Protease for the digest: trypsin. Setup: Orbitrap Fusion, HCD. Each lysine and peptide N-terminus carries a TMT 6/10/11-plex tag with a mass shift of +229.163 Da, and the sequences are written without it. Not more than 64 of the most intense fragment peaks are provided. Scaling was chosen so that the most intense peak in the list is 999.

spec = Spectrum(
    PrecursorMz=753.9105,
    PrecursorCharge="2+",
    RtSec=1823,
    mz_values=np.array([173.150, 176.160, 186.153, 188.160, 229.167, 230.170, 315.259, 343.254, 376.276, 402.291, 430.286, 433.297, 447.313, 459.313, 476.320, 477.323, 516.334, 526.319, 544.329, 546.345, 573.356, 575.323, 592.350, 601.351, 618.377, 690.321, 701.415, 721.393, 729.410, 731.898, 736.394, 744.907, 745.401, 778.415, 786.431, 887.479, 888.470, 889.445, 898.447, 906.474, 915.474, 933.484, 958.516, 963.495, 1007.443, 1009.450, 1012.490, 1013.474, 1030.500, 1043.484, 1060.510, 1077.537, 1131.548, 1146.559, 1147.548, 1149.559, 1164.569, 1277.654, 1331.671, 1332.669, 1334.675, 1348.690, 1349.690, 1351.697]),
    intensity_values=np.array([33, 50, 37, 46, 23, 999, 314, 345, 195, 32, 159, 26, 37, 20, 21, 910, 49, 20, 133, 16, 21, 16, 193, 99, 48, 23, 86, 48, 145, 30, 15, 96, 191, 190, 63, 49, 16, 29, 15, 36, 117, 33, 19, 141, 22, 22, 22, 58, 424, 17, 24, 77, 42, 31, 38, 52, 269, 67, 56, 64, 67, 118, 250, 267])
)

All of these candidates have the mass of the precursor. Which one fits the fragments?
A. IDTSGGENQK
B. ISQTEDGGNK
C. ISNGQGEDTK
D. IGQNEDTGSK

C. How many b and y ions does each candidate match? 6 for A, 6 for B, 18 for C and 5 for D.

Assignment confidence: high, 99%
Marked peaks:
- whole tag, 230.170
- y2, 477.323
- b8, 1030.500
- b1, 343.254
- a1, 315.259
- y9, 1164.569
- y1, 376.276
- y3, 592.350
- precursor-NH3^2, 745.401
- y5, 778.415
- b2, 430.286
- b5, 729.410
- y7, 963.495
- b3, 544.329
- b7, 915.474
- b4, 601.351
- precursor-H2O^2, 744.907
- a5, 701.415
- y8, 1077.537
- b6, 786.431
- b8-NH3, 1013.474
- a3, 516.334
- a7, 887.479
- y4, 721.393
- b9, 1131.548
- y9-NH3, 1147.548
- y6, 906.474
- a2, 402.291
- y9-H2O, 1146.559
- y6-NH3, 889.445
- y8-NH3, 1060.510
- b8-H2O, 1012.490
- a4, 573.356
- b3-H2O, 526.319
- y2-H2O, 459.313
- y3-NH3, 575.323
- y6-H2O, 888.470
- b7-NH3, 898.447